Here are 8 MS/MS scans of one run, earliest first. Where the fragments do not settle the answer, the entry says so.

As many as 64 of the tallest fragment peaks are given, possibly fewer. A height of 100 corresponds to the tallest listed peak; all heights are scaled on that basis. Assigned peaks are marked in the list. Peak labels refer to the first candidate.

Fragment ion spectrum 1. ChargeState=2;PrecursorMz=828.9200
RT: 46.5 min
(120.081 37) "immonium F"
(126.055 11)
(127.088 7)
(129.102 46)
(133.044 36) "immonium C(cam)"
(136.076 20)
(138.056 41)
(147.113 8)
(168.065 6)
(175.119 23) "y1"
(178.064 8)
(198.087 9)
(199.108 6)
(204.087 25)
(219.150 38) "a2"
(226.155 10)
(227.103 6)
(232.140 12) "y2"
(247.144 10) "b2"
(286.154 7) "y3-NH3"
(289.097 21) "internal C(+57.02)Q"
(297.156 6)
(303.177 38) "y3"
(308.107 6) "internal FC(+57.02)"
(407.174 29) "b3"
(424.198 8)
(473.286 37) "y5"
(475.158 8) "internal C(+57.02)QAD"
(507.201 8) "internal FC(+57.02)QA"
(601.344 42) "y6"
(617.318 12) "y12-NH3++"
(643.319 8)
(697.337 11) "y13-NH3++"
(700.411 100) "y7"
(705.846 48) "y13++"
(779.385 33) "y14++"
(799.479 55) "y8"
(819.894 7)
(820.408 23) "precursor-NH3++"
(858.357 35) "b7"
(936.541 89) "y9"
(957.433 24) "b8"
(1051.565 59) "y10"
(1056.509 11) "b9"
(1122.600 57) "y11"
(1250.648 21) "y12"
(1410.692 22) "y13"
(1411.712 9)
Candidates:
#1 VFC(+57.02)QADHVVQGIAGR - 0.75
Measured neutral mass: 1655.825 Da

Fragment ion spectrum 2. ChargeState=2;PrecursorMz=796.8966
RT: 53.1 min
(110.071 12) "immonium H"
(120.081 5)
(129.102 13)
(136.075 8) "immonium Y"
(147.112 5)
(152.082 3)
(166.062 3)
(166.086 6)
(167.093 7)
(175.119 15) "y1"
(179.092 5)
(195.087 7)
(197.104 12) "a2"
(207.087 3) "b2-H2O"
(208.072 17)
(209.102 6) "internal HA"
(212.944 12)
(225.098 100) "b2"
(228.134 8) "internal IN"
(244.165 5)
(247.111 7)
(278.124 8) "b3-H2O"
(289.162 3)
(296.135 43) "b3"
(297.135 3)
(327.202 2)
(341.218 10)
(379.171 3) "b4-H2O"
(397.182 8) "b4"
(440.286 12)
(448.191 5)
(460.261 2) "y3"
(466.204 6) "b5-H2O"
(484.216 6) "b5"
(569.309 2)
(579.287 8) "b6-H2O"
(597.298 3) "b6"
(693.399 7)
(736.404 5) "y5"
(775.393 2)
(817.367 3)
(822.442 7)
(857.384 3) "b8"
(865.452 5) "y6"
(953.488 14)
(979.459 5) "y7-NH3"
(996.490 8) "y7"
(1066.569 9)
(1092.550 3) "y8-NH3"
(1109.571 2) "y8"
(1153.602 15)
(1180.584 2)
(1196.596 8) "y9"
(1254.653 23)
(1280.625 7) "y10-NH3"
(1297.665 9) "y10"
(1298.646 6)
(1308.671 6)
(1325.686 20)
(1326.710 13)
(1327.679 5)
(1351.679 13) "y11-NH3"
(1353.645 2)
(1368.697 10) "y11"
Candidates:
#1 SHATSLMEYINK(+43.01)R - 0.85
Explained intensity: 55%
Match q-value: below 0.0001
Protein: Ferritin (DPMN_167929, A0A9D4IZ26)
Residues: 74-86
Measured neutral mass: 1591.779 Da

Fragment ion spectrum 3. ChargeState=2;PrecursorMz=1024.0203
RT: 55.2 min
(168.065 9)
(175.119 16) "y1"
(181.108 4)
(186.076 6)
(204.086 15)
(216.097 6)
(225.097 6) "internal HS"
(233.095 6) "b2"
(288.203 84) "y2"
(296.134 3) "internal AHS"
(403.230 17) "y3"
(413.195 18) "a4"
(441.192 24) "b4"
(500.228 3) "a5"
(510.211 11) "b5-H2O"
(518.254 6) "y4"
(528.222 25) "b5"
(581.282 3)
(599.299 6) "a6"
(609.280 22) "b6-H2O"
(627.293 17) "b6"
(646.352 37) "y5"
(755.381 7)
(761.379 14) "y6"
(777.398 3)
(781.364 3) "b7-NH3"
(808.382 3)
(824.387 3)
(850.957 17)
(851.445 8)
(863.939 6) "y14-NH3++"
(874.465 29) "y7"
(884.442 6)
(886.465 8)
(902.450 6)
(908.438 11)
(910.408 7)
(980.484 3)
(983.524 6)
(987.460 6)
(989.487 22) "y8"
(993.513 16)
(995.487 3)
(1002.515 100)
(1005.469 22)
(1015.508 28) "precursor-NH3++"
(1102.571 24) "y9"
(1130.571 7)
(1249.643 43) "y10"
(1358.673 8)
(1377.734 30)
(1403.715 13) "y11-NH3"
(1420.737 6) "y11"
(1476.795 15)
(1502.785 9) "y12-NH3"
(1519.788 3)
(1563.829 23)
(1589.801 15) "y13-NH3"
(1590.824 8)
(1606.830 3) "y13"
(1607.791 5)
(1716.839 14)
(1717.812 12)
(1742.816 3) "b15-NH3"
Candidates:
#1 TMAHSVK(+43.01)FIDIDKDDLR - 0.90
Explained intensity: 56%
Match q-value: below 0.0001
Measured neutral mass: 2046.026 Da

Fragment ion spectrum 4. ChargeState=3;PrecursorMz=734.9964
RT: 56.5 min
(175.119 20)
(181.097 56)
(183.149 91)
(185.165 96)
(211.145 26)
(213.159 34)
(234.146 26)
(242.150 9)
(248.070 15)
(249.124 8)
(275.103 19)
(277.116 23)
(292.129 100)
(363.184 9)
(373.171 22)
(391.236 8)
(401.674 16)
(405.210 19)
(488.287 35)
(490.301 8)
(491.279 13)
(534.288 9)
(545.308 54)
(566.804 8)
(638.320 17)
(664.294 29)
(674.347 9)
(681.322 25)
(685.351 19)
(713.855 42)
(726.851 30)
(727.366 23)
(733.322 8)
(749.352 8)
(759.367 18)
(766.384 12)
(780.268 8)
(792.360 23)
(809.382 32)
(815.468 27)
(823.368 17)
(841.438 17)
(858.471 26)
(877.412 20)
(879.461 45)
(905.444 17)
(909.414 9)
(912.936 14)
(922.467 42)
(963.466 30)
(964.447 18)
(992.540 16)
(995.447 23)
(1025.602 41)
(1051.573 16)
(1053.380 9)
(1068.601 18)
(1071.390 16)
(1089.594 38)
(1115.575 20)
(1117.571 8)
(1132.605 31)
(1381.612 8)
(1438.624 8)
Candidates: none found
Measured neutral mass: 2201.967 Da

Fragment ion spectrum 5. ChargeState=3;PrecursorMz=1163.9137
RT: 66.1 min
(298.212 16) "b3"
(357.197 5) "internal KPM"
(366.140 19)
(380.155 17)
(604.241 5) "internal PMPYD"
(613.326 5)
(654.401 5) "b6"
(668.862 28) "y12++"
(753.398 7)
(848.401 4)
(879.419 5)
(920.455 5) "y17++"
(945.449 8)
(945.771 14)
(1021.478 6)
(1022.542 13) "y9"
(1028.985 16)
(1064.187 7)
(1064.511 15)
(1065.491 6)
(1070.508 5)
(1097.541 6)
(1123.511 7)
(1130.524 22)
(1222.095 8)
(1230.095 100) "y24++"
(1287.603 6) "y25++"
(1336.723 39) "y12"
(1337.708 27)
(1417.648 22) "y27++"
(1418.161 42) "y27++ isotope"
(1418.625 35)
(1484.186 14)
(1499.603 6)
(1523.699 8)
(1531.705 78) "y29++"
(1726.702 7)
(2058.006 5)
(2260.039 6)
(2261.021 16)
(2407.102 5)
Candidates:
#1 VVVKPMPYDGPGGTYSFGSPDGTRPGVFYANVR selected as M+2 - 0.90
Explained intensity: 55%
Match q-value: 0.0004
Protein: DUF885 domain-containing protein (DPMN_139419, A0A9D4G8J4)
Residues: 361-393
Measured neutral mass: 3488.719 Da (M+2 peak)

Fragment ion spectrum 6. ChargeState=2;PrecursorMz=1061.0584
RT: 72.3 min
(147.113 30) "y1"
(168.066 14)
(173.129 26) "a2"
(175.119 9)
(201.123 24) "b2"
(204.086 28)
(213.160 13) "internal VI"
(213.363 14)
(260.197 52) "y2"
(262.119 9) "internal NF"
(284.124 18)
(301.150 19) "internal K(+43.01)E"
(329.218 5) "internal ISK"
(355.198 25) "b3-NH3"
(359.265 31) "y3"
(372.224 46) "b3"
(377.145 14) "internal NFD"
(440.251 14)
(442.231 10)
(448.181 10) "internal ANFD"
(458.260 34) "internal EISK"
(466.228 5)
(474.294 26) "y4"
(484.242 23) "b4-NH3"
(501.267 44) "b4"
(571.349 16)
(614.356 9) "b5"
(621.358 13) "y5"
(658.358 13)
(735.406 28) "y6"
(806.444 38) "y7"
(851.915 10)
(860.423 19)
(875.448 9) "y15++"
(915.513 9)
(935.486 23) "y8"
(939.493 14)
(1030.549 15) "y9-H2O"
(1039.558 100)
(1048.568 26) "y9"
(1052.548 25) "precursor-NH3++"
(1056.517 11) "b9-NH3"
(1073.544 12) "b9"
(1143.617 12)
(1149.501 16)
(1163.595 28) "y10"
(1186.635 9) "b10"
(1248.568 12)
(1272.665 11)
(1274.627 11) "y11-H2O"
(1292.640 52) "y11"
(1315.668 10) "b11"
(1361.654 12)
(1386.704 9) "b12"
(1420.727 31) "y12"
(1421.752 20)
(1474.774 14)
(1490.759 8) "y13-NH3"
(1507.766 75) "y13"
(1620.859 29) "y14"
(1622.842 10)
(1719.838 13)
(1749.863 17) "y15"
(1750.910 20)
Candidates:
#1 SLK(+43.01)EISKEDLEANFDVIK - 0.85
Explained intensity: 68%
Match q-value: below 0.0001
Protein: Uncharacterized protein (DPMN_026951, A0A9D4LUD5)
Residues: 123-140
Measured neutral mass: 2120.102 Da

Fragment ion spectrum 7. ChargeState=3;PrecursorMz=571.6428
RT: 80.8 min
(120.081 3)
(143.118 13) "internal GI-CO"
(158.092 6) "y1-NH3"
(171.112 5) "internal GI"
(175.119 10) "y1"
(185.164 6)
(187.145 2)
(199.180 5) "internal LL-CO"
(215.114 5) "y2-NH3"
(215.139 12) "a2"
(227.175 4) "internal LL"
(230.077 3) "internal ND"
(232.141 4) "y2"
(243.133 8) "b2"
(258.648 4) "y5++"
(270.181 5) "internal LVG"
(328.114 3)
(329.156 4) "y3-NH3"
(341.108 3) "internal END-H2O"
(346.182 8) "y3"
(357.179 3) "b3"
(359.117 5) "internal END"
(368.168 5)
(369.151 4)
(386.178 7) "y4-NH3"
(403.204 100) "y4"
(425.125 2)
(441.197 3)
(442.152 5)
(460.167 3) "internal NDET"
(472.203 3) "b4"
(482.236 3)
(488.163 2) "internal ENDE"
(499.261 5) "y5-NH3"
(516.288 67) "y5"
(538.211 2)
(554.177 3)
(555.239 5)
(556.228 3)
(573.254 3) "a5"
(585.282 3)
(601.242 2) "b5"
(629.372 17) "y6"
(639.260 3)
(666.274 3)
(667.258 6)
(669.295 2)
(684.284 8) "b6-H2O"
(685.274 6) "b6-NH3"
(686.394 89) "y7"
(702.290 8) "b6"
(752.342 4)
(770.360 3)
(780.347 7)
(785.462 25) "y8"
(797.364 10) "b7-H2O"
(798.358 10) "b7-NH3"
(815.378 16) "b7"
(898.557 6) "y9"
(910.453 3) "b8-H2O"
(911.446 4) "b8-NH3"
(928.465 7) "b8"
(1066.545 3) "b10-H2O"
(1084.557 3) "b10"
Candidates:
#1 LENDETLLVGILGNGR - 0.75
Measured neutral mass: 1711.907 Da

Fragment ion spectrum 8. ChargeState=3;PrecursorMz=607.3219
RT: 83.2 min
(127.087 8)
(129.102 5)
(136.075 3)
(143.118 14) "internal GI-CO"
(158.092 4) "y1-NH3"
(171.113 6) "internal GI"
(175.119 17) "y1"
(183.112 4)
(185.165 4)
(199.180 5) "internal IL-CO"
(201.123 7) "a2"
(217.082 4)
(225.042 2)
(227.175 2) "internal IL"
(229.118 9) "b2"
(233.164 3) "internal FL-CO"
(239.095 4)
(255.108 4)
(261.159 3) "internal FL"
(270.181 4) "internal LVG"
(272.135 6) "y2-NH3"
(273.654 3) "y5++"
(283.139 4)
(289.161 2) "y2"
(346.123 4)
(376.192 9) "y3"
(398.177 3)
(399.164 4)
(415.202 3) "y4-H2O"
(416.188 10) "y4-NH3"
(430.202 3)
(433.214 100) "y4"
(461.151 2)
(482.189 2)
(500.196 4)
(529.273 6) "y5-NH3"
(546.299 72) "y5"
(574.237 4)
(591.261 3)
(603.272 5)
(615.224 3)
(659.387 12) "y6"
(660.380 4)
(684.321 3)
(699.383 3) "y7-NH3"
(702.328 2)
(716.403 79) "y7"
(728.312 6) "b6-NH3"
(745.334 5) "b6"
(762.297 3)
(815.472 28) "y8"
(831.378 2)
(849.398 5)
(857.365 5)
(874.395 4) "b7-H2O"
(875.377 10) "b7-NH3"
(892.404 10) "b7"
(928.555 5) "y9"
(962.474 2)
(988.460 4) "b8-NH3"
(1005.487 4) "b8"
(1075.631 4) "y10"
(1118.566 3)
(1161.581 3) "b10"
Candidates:
#1 LDSQE(+43.99)KFLVGILGSNR - 0.60
Measured neutral mass: 1818.944 Da

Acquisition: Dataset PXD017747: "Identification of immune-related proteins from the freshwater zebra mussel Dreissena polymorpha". Sample from Dreissena polymorpha. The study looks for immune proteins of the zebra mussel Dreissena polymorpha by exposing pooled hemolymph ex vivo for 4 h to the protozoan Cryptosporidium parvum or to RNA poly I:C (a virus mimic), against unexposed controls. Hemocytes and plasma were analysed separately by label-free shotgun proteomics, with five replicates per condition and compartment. Enzyme used for proteolysis: trypsin. Source instrument: Q Exactive HF.